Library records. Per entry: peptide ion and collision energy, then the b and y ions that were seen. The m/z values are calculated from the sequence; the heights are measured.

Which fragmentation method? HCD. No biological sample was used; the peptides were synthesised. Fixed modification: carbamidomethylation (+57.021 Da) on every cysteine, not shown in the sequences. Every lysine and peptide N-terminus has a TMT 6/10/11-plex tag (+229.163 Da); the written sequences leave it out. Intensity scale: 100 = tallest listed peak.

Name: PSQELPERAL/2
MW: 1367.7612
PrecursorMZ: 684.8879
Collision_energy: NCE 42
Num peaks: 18
132.102 7 y1
203.139 7 y2
327.223 2 b1
359.240 33 y3
414.255 14 b2
488.283 2 y4
542.314 27 b3
583.822 19 b8^2
585.336 33 y5
619.341 3 b9^2
671.356 100 b4
698.420 32 y6
784.440 49 b5
827.462 6 y7
881.493 2 b6
955.521 6 y8
1010.536 10 b7
1042.553 10 y9

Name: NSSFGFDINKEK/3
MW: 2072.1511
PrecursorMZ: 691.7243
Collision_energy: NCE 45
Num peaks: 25
344.213 100 b1
376.276 90 y1
431.245 60 b2
431.792 7 y3^2
488.813 8 y4^2
505.318 51 y2
518.277 77 b3
545.355 23 y5^2
602.869 4 y6^2
665.346 37 b4
676.403 1 y7^2
704.914 4 y8^2
722.367 56 b5
784.927 2 b10^2
849.449 3 b11^2
862.576 9 y3
865.480 2 y11^2
869.435 19 b6
976.619 13 y4
984.462 96 b7
1089.703 6 y5
1097.547 9 b8
1204.730 5 y6
1211.589 12 b9
1408.820 3 y8

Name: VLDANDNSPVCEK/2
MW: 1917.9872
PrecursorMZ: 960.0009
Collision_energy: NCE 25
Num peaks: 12
329.239 40 b1
376.276 40 y1
442.323 20 b2
557.350 100 b3
665.349 20 y3
857.457 60 b6
861.470 40 y5
1058.532 40 b8
1062.545 60 y7
1362.652 60 y10
1477.679 20 y11
1590.763 20 y12

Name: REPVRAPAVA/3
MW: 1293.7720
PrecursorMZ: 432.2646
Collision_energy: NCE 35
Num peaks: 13
189.123 20 y2
193.639 53 b1^2
258.161 54 b2^2
356.221 6 b4^2
357.213 4 y4
386.271 7 b1
434.272 26 b5^2
469.790 13 b6^2
515.314 7 b2
518.317 34 b7^2
553.835 100 b8^2
603.369 6 b9^2
780.473 33 y8

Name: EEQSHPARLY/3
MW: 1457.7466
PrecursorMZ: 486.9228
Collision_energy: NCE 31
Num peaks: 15
182.081 2 y1
310.182 12 y5^2
359.213 3 b1
378.711 4 y6^2
420.706 9 b5^2
451.266 1 y3
488.255 11 b2
504.751 1 b7^2
522.303 7 y4
616.314 20 b3
619.356 100 y5
703.346 38 b4
756.415 3 y6
840.405 3 b5
843.447 2 y7

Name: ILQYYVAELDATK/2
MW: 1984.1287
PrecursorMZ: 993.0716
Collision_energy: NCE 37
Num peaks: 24
343.254 90 b1
376.276 46 y1
456.338 67 b2
477.323 32 y2
548.361 100 y3
584.397 92 b3
663.387 29 y4
747.460 63 b4
776.472 30 y5
905.514 25 y6
910.524 66 b5
976.551 50 y7
1009.592 41 b6
1075.620 28 y8
1080.629 22 b7
1209.672 26 b8
1238.683 28 y9
1322.756 8 b9
1401.746 22 y10
1437.783 21 b10
1508.820 5 b11
1529.805 10 y11
1609.867 3 b12
1642.889 14 y12